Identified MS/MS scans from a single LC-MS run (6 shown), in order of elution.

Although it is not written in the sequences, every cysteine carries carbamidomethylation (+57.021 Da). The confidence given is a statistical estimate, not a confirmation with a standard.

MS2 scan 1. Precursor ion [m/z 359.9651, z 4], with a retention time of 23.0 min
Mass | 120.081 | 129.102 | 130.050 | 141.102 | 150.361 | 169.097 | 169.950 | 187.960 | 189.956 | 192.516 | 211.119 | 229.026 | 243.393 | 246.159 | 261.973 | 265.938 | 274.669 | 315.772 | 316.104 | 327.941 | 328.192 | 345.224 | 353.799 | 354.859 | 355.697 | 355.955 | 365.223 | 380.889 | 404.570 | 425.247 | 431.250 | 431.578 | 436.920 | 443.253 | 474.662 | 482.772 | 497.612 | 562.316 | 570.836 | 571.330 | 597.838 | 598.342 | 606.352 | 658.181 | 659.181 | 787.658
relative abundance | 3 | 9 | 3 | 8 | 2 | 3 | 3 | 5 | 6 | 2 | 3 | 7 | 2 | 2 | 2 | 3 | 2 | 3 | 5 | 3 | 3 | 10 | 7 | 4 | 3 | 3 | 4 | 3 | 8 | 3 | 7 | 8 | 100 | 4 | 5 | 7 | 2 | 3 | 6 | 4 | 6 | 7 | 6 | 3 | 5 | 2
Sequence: KPASPARRLDLRG
Conf.: 90%
Competing matches: none
Fragment matches: PA-CO internal 141.102; PA internal 169.097; y12++++ 327.941; y3-NH3 328.192; y3 345.224; y6++ 365.223; y10+++ 380.889; y11+++ 404.570; y12+++ 436.920; y10-NH3++ 562.316; y10++ 570.836; y11-NH3++ 597.838; y11-NH3++ isotope 598.342; y11++ 606.352

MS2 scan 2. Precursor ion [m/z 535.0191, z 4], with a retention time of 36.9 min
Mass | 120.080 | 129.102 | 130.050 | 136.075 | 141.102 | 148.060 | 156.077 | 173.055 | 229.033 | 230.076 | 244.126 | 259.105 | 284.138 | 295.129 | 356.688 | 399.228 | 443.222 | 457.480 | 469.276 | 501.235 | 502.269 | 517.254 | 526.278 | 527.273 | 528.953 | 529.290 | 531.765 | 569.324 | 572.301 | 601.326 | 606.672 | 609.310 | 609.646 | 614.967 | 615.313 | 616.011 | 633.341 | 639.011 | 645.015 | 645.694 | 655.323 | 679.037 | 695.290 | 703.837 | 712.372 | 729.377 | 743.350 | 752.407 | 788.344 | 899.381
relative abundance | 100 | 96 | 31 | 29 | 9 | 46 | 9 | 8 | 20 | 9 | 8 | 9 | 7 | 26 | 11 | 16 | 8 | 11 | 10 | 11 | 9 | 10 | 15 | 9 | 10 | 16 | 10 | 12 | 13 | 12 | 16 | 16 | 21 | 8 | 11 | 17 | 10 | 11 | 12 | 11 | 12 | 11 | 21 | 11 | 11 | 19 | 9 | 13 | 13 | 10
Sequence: KKTQDQISNIKYHEEFE
Conf.: 90%
Competing matches: none
Fragment matches: Imm-F 120.080; b2++ 129.102; y1-H2O 130.050; Imm-Y 136.075; y1 148.060; y2 295.129; b6-NH3++ 356.688; QISN internal 443.222; b4-NH3 469.276; b13+++ 528.953; b13+++ isotope 529.290; b5 601.326; b6 729.377

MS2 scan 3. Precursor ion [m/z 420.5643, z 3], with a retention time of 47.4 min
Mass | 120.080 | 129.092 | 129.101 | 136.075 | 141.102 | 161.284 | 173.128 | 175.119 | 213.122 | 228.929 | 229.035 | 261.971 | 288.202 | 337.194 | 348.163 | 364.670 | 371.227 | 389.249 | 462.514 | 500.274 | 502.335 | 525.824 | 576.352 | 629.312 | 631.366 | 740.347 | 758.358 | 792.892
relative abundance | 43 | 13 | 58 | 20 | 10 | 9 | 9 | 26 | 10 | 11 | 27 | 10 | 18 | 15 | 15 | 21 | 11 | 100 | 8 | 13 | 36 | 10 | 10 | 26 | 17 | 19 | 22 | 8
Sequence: KELEEEITLR
Conf.: 99%
Competing matches: none
Fragment matches: y1 175.119; y2 288.202; b3 371.227; y3 389.249; b4 500.274; y4 502.335; b5 629.312; y5 631.366; b6-H2O 740.347; b6 758.358

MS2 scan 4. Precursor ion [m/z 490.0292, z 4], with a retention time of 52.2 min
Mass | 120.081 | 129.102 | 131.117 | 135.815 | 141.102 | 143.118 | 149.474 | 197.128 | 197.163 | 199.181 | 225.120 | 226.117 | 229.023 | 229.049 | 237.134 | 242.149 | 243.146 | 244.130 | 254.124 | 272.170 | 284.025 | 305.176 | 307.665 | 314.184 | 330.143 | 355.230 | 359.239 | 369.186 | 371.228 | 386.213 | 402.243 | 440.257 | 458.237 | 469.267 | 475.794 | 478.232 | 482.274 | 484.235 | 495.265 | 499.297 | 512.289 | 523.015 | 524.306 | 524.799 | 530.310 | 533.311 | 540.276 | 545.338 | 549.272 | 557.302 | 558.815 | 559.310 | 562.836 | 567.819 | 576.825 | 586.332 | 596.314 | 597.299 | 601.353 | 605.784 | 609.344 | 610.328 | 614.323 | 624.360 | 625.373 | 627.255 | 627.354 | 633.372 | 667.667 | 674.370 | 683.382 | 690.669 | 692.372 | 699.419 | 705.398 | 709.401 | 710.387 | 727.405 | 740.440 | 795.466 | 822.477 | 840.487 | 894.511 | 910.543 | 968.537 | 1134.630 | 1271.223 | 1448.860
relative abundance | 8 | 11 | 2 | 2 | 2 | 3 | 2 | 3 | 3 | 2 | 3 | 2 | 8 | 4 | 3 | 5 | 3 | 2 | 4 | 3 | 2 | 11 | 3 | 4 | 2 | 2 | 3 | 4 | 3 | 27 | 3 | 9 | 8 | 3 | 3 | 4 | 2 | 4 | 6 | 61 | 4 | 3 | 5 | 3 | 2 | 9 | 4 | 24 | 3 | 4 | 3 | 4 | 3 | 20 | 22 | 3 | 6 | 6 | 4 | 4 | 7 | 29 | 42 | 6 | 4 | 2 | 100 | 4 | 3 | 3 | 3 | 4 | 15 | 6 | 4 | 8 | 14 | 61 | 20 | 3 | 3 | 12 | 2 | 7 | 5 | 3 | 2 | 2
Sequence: KPQGRVVNVSSIM(+15.99)SVRAL
Conf.: 90%
Competing matches: none
Fragment matches: y3 359.239; b8++ 440.257; b10-H2O++ 524.306; b10-NH3++ 524.799; b10++ 533.311; y5 545.338; b11-H2O++ 567.819; b11++ 576.825; b17+++ 609.344; y17+++ 610.328; b12-H2O++ 624.360; b12++ 633.372; y6-H2O 674.370; y6 692.372; b11-H2O 1134.630
Looks chimeric with: KNNTVGLIQLNRP, charge 3, m/z 489.62; its peaks: b2 243.146; y2 272.170; y3 386.213; b4 458.237; y4 499.297; b5 557.302; b6 614.323; y5 627.354; b7 727.405; y6 740.440; b8 840.487; y8 910.543

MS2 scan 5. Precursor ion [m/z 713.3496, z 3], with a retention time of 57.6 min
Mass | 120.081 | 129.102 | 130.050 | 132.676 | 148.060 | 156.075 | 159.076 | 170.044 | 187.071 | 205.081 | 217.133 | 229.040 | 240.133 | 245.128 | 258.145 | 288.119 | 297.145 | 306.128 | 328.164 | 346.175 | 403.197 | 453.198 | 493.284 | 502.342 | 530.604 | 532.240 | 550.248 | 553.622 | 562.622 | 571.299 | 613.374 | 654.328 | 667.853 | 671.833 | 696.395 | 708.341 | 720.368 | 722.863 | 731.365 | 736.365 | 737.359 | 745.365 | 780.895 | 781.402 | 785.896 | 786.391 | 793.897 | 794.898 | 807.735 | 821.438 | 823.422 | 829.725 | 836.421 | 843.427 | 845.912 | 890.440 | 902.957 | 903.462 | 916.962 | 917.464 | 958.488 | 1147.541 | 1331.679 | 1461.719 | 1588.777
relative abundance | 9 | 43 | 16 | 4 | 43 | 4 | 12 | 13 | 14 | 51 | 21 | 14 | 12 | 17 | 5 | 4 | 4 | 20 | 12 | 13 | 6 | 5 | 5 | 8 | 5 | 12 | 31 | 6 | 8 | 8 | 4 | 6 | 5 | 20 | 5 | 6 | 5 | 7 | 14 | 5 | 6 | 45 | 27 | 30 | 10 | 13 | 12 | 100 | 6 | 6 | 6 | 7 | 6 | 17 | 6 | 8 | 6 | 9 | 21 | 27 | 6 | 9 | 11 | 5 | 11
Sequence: KEALEQKDREDFVPFTGE
Conf.: 99%
Competing matches: none
Fragment matches: Imm-F 120.081; y1-H2O 130.050; y1 148.060; TG internal 159.076; y2-H2O 187.071; y2 205.081; PF-CO internal 217.133; b2-H2O 240.133; PF internal 245.128; b2 258.145; y3-H2O 288.119; y3 306.128; PFT-H2O internal 328.164; PFT internal 346.175; PFTG internal 403.197; y4 453.198; y5-H2O 532.240; y5 550.248; b5 571.299; b11++ 671.833; b12-H2O++ 736.365; b12++ 745.365; b13-H2O++ 785.896; b13-NH3++ 786.391; b13++ 794.898; b14++ 843.427; b15++ 916.962; b15++ isotope 917.464; b16-H2O++ 958.488; b13 1588.777

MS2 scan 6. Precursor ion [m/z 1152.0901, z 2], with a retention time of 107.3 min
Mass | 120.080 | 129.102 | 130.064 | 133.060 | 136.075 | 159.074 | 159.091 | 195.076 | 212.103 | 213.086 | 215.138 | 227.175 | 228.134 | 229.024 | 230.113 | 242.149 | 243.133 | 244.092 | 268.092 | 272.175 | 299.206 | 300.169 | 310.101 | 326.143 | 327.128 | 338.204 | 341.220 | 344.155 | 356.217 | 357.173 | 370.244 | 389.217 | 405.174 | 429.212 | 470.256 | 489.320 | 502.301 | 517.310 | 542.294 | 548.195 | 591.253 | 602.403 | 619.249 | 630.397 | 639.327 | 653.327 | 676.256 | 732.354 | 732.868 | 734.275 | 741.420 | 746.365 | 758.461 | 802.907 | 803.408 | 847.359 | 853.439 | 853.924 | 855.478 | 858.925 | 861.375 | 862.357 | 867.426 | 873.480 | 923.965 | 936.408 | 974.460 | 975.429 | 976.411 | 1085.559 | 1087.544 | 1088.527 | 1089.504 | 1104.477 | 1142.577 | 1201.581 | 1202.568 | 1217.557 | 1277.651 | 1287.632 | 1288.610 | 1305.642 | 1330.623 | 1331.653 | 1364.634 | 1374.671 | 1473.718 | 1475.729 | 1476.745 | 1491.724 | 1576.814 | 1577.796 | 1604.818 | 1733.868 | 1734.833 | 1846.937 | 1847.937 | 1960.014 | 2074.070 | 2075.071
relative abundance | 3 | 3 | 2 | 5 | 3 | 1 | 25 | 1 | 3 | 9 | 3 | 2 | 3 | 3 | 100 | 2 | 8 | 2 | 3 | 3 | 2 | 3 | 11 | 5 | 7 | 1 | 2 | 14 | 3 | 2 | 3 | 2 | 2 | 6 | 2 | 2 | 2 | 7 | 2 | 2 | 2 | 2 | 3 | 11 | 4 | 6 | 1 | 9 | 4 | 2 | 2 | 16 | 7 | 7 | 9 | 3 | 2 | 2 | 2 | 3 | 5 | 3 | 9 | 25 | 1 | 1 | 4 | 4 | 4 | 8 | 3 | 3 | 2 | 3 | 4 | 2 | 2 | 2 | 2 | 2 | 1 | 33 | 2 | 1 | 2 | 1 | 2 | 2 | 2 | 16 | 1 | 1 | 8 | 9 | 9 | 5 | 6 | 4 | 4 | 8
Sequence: KGLAFIQDPDGYWIEILNPN
Conf.: 99%
Competing matches: none
Fragment matches: Imm-F 120.080; y1 133.060; Imm-Y 136.075; Imm-W 159.091; y2-H2O 212.103; y2-NH3 213.086; IE-CO internal 215.138; IL internal 227.175; LN internal 228.134; y2 230.113; IQ internal 242.149; IE internal 243.133; QD internal 244.092; WI-CO internal 272.175; b3 299.206; WI internal 300.169; y3-H2O 326.143; y3-NH3 327.128; IEI-H2O internal 338.204; ILN internal 341.220; y3 344.155; IEI internal 356.217; IQD internal 357.173; b4 370.244; FIQ internal 389.217; WIE internal 429.212; EILN internal 470.256; a5 489.320; b5 517.310; WIEI internal 542.294; a6 602.403; PDGYW internal 619.249; b6 630.397; b12++ 653.327; b7-NH3 741.420; b13++ 746.365; b7 758.461; b14++ 802.907; b14++ isotope 803.408; b8-H2O 855.478; b15-NH3++ 858.925; b15++ 867.426; b8 873.480; b16++ 923.965; b10 1085.559; b11 1142.577; y10-NH3 1201.581; a12 1277.651; b12-H2O 1287.632; b12-NH3 1288.610; b12 1305.642; b13-H2O 1473.718; b13 1491.724; a14 1576.814; b14 1604.818; b15 1733.868; b16 1846.937; b16 isotope 1847.937; b17 1960.014; b18 2074.070; b18 isotope 2075.071

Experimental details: Organism of origin: Homo sapiens. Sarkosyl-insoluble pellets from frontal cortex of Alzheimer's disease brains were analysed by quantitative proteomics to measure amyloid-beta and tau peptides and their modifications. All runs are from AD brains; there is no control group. Conditions of this sample: material: frontal cortex; clinical group: Alzheimer's disease. Protease used: Lys-N. These are HCD spectra acquired on Orbitrap Eclipse.